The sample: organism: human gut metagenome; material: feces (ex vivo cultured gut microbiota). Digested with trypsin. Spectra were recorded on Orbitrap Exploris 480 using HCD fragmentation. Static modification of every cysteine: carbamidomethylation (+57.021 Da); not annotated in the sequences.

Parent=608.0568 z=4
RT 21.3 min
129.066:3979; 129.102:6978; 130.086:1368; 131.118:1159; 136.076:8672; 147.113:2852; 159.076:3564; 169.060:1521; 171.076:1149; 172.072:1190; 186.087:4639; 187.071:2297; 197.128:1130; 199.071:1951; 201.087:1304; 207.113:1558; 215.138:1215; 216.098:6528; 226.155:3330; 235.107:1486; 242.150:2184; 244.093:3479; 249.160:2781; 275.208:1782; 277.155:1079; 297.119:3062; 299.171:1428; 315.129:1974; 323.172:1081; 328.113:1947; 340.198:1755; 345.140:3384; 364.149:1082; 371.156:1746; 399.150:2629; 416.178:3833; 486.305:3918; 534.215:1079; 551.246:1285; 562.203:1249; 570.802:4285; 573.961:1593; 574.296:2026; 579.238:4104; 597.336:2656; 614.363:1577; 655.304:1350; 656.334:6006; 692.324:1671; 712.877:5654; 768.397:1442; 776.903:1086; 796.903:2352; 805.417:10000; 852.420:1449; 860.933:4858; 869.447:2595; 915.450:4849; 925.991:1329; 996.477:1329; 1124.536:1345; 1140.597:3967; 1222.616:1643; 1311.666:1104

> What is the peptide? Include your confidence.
{"TNEAYLQGQLGNPKGEDQPNKK": "99%"}

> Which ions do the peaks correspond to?
129.102 [y1-18], 130.086 [y1-17], 136.076 [imm(Y)], 147.113 [y1], 159.076 [int. GE-28], 169.060 [int. GE-18], 172.072 [int. GN], 186.087 [int. QG], 187.071 [int. GE], 199.071 [b2-17], 201.087 [int. EA], 207.113 [int. AY-28], 216.098 [b2], 226.155 [int. PK], 235.107 [int. AY], 242.150 [int. LQ], 244.093 [int. NE], 249.160 [int. YL-28], 275.208 [y2], 277.155 [int. YL], 297.119 [int. NEA-18], 299.171 [y5-17^2], 315.129 [int. NEA], 328.113 [b3-17], 340.198 [int. NPK], 345.140 [b3], 364.149 [int. EAY], 399.150 [b4-17], 416.178 [b4], 486.305 [y4], 551.246 [a5], 570.802 [y10^2], 579.238 [b5], 597.336 [y5-17], 614.363 [y5], 655.304 [int. PKGEDQ], 656.334 [y12^2], 692.324 [b6], 712.877 [y13^2], 768.397 [y14-17^2], 776.903 [y14^2], 796.903 [y15-17^2], 805.417 [y15^2], 860.933 [y16-17^2], 869.447 [y16^2], 915.450 [y8], 925.991 [y17^2], 1140.597 [y10], 1311.666 [y12]

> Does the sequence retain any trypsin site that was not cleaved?
The count is 2, after K14 and K21.

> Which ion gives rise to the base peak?
The peak at m/z 805.417 is the ion y15^2, which here means the last 15 residues (GQLGNPKGEDQPNKK), charge 2+.